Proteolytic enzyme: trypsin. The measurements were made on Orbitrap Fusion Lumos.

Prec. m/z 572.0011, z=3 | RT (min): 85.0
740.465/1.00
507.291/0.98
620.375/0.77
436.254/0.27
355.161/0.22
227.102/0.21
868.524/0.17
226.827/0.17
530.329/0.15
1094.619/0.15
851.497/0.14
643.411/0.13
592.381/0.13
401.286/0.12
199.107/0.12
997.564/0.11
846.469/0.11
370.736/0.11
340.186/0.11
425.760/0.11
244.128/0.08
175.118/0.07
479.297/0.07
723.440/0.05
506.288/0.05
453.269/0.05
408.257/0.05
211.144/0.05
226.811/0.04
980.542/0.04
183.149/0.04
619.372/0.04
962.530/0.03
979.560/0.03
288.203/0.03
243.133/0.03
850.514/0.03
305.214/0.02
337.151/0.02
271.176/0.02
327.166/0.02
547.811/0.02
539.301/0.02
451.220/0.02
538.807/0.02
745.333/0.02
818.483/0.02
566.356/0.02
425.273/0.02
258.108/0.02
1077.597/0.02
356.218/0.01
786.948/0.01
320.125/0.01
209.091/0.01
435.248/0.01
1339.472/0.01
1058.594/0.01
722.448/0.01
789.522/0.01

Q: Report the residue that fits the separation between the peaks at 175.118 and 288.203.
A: Peak-to-peak difference 113.085; matches leucine or isoleucine (L/I), residue mass 113.084.

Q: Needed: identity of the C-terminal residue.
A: It is arginine (R).

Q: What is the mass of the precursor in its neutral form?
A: With 1.00728 as the proton mass, (m/z − 1.00728) × 3 = 1712.981 Da.

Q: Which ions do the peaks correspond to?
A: 175.12 (y1); 183.15 (int. IP-28); 199.11 (int. PE-28); 209.09 (int. PE-18); 211.14 (int. IP); 227.10 (int. PE); 243.13 (int. LE); 258.11 (int. EQ); 271.18 (y2-17); 288.20 (y2); 305.21 (cleaved tag); 337.15 (int. PEQ-18); 340.19 (int. IPE); 355.16 (int. PEQ); 356.22 (int. LEI); 370.74 (y6^2+); 401.29 (y3); 408.26 (a1); 425.76 (y7-18^2+); 436.25 (b1); 453.27 (int. PLEI); 479.30 (a2); 507.29 (b2); 530.33 (y4); 538.81 (y9-18^2+); 539.30 (y9-17^2+); 547.81 (y9^2+); 566.36 (int. PLEIL); 592.38 (a3); 620.38 (b3); 643.41 (y5); 722.45 (y6-18); 723.44 (y6-17); 740.47 (y6); 846.47 (b5); 850.51 (y7-18); 851.50 (y7-17); 868.52 (y7); 979.56 (y8-18); 980.54 (y8-17); 997.56 (y8); 1077.60 (y9-17); 1094.62 (y9)

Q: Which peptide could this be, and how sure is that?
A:
1. [TMTpro]-MAIPEQPLEILR (prob. 0.99)